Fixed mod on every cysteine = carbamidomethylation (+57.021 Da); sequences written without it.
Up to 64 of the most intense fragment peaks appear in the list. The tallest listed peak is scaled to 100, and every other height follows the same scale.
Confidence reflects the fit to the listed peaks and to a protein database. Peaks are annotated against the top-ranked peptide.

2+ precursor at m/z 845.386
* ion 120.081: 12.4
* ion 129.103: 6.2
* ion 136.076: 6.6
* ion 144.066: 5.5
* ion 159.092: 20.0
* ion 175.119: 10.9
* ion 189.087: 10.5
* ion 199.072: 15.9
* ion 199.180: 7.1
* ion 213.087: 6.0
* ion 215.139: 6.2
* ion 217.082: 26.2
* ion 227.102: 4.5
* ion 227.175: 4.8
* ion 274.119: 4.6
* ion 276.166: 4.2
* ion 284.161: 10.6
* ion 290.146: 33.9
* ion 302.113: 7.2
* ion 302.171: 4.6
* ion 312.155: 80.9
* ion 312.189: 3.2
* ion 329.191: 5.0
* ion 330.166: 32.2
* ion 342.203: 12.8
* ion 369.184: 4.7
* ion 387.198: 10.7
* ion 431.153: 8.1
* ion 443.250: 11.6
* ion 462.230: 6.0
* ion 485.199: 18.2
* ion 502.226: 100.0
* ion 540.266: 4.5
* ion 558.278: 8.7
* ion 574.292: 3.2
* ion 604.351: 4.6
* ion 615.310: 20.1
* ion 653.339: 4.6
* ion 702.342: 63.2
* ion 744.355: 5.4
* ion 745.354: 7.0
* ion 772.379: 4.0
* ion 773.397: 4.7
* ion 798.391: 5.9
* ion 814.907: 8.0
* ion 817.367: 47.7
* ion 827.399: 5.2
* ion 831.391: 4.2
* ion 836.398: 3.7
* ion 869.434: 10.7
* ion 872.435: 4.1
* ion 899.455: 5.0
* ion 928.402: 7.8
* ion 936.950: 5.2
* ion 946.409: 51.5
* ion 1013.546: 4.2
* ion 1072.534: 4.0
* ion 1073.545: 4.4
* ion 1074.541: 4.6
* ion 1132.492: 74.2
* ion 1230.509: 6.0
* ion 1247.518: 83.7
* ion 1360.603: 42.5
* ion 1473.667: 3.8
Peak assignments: 159.092 = imm(W); 189.087 = a2; 199.072 = b2-H2O; 199.180 = internal IL-CO; 213.087 = internal PD; 215.139 = internal TI; 217.082 = b2; 227.175 = internal IL; 274.119 = internal DW-CO; 290.146 = y2; 302.113 = internal DW; 302.171 = a3; 312.155 = b3-H2O; 330.166 = b3; 342.203 = internal ILD; 431.153 = internal DWE; 443.250 = b4; 485.199 = y4-NH3; 502.226 = y4; 540.266 = b5-H2O; 558.278 = b5; 615.310 = y5; 702.342 = y6; 744.355 = b6; 817.367 = y7; 928.402 = y8-H2O; 946.409 = y8; 1132.492 = y9; 1247.518 = y10; 1360.603 = y11
Leading candidate: DTILDWEDSLPDRD
Reliability: 99%
Chemical formula: C72H108N18O29
Explained intensity: 81%
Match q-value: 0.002
Protein: NAD-dependent protein deacylase sirtuin-6 (SIRT6, Q8N6T7)
Protein positions: 183-196
Protein's organism: Homo sapiens
Measured neutral mass: 1688.757 Da
Termini: one end was not made by the enzyme
Order not fixed by the main ion series: D1-T2, P11-D12, R13-D14

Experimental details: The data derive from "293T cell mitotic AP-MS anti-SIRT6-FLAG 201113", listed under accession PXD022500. The sample is from Homo sapiens. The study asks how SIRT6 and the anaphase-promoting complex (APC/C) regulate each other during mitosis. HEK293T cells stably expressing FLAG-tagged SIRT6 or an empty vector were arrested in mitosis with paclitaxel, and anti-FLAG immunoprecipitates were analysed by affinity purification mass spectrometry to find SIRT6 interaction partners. Sample conditions: strain: HEK293T; material: cells; treatment: paclitaxel (mitotic arrest); time: mitosis; medium: DMEM with 10% fetal bovine serum; extract: anti-FLAG immunoprecipitation, in-gel digest. Protease for the digest: trypsin. Mass spectrometer: Q Exactive HF. Fragmentation method: HCD.